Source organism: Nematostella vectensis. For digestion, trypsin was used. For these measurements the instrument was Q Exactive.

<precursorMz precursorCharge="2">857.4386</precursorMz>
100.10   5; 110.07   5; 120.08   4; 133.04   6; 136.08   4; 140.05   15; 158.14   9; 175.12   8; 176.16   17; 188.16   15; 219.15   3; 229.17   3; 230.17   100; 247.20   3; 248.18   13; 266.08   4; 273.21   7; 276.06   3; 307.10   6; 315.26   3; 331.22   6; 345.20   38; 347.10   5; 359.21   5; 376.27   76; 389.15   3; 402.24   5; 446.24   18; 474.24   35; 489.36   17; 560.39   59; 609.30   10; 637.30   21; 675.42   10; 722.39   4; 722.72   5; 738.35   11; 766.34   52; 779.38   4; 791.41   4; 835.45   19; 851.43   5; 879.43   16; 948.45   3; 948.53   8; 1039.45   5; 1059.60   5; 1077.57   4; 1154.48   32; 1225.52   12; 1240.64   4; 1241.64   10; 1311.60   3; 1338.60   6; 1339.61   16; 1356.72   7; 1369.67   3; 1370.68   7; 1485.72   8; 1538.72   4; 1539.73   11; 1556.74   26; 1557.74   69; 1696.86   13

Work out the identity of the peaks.
133.04	C(cam) immonium
136.08	Y immonium
230.17	tag ion
276.06	C[Carbamidomethyl]D internal
345.20	b1
347.10	C[Carbamidomethyl]DA internal
376.27	y1
389.15	IC[Carbamidomethyl]D internal
446.24	a2
474.24	b2
489.36	y2
560.39	y3
609.30	a3
637.30	b3
675.42	y4
738.35	a4
766.34	b4
835.45	y5
851.43	a5
879.43	b5
948.53	y6
1039.45	b6
1077.57	y7
1154.48	b7
1225.52	b8
1240.64	y8
1338.60	b9
1369.67	y9

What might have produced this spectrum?
[TMT6plex]-DEYEIC[Carbamidomethyl]DAIK[TMT6plex]
Estimated confidence: 99%

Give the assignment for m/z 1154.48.
m/z: 1154.48 | Ion: b7 | Description: the first 7 residues (DEYEICD), charge 1+

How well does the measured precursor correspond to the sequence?
The error is -4.1 ppm, given a calculated m/z of 857.4421.

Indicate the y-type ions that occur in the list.
y1, y2, y3, y4, y5, y6, y7, y8 and y9.